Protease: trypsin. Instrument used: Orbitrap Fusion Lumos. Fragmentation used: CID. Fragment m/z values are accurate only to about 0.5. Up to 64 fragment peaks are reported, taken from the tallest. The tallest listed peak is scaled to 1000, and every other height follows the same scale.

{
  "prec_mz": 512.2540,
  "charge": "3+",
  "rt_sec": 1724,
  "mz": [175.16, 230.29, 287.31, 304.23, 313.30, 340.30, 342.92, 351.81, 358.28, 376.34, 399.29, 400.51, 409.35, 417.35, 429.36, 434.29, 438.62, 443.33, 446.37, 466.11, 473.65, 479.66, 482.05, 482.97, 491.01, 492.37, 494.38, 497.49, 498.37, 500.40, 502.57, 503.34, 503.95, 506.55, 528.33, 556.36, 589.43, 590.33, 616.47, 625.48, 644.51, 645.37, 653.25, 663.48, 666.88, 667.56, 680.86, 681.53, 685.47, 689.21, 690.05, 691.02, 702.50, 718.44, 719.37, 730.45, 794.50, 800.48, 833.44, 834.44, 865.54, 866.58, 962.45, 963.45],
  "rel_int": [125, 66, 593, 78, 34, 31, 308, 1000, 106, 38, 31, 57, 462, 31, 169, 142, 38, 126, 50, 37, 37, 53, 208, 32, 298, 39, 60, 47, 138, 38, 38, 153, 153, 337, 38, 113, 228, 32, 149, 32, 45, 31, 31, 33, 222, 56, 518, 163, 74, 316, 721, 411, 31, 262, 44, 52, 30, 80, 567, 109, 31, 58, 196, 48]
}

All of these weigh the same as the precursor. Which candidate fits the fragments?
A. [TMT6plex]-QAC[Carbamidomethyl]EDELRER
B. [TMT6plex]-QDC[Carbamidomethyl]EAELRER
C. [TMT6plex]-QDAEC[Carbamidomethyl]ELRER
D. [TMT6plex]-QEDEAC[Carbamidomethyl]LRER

A fits best. Ion types: b and y; matched: 16 for A, 13 for B, 13 for C and 9 for D.

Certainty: very strong
Fragment matches: 175.16 y1; 287.31 y4^2; 304.23 y2; 342.92 y5-H2O^2; 351.81 y5^2; 358.28 b1; 409.35 y6^2; 417.35 b5^2; 429.36 b2; 443.33 y3-NH3; 482.05 b6^2; 506.55 parent-H2O^3; 556.36 y4-NH3; 589.43 b3 or y9^2; 616.47 b8^2; 680.86 b9^2; 685.47 y5-NH3; 702.50 y5; 718.44 b4; 719.37 b4 13C; 800.48 y6-NH3; 833.44 b5; 834.44 b5 13C; 962.45 b6; 963.45 b6 13C